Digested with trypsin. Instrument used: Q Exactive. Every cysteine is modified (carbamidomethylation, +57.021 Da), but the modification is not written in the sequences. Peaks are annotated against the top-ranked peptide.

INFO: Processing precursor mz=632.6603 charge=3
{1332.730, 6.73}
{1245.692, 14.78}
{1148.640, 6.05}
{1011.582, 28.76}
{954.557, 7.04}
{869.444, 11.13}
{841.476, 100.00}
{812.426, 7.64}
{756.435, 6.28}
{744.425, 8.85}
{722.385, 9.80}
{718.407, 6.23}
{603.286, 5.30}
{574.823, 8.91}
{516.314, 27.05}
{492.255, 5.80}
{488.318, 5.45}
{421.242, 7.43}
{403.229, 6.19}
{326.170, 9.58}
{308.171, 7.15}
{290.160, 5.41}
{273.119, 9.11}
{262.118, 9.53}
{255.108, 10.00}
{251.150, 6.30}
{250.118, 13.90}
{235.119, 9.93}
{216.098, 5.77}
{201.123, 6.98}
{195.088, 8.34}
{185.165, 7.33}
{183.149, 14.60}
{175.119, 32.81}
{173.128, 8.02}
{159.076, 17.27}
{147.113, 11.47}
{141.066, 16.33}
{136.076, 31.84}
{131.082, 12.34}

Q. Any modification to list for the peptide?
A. No modification to report.

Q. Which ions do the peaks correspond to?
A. 175.119 -> y1; 403.229 -> y3; 516.314 -> y4; 744.425 -> y6; 841.476 -> y7; 421.242 -> y7++; 954.557 -> y8; 1011.582 -> y9; 1148.640 -> y10; 574.823 -> y10++; 1245.692 -> y11; 1332.730 -> y12; 812.426 -> y14++; 869.444 -> y15++; 159.076 -> b2; 273.119 -> b3; 722.385 -> y13-NH3++; 141.066 -> b2-H2O; 255.108 -> b3-H2O; 131.082 -> a2; 195.088 -> internal HG; 216.098 -> internal TN; 235.119 -> internal PH; 308.171 -> internal HGI; 326.170 -> internal PID; 136.076 -> imm Y

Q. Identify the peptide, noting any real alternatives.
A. GTNYQSPHGIPIDLLDR (99%)

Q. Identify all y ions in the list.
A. y1, y3, y4, y6, y7, y8, y9, y10, y11, y12, y14 and y15.